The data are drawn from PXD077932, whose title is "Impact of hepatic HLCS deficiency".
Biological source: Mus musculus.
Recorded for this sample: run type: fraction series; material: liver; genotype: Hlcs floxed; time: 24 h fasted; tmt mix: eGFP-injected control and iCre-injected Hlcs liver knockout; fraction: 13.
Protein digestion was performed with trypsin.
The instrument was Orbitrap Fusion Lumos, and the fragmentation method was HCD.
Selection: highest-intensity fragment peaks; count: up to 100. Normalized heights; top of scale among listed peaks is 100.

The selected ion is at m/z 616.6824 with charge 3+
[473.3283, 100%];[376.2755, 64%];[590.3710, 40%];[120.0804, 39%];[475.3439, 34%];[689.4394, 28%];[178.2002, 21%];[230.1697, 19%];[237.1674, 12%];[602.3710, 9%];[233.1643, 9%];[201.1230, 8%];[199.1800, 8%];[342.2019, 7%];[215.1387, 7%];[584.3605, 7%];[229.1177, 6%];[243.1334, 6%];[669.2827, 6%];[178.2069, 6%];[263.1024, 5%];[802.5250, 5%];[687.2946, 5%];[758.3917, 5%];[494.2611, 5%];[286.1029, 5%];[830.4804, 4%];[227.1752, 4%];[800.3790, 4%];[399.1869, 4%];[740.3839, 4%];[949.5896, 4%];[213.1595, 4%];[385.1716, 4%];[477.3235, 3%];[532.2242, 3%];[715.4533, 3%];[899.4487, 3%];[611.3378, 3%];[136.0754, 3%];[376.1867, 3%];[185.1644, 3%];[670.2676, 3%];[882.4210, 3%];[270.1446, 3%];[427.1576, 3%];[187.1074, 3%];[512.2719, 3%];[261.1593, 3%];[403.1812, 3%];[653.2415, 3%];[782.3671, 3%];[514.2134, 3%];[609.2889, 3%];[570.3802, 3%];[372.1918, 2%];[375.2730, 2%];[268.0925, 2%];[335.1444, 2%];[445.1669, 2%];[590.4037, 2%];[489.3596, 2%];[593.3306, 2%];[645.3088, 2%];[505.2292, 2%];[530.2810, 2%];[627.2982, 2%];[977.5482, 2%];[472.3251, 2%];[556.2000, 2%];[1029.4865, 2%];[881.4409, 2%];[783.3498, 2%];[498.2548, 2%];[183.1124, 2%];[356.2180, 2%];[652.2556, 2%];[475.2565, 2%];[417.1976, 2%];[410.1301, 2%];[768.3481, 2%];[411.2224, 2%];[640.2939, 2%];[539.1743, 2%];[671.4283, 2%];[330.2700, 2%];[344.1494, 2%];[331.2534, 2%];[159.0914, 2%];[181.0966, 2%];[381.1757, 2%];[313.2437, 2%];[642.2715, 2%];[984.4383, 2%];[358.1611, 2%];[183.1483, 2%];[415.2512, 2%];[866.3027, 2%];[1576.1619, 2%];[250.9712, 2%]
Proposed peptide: LLDSTVELFDIEPK(tmt)
Est. probability: 90%
Molecular formula: C82[13C]4H139N16[15N]O27
Share of listed intensity explained: 55%
Backbone bonds with an ion: 10 of 13
Protein match: FERM, ARHGEF and pleckstrin domain-containing protein 2 (Farp2, Q91VS8)
Species: Mus musculus
Neutral mass: 1847.025 Da
Stretches of unproven order: S4-T5, V6-E7
Annotation:
* 376.2755 = y1
* 473.3283 = y2
* 237.1674 = y2^2+
* 602.3710 = y3
* 715.4533 = y4
* 830.4804 = y5
* 977.5482 = y6
* 227.1752 = b2
* 342.2019 = b3
* 530.2810 = b5
* 758.3917 = b7
* 584.3605 = y3-H2O
* 411.2224 = b4-H2O
* 512.2719 = b5-H2O
* 611.3378 = b6-H2O
* 740.3839 = b7-H2O
* 199.1800 = a2
* 183.1124 = TV-H2O internal
* 201.1230 = TV internal
* 215.1387 = EL-CO internal
* 229.1177 = LD internal
* 233.1643 = LF-CO internal
* 243.1334 = EL internal
* 261.1593 = LF internal
* 263.1024 = FD internal
* 358.1611 = DIE internal
* 376.1867 = LFD internal
* 403.1812 = DSTV internal
* 417.1976 = LDST internal
* 505.2292 = ELFD internal
* 120.0804 = F immonium
* 230.1697 = tag ion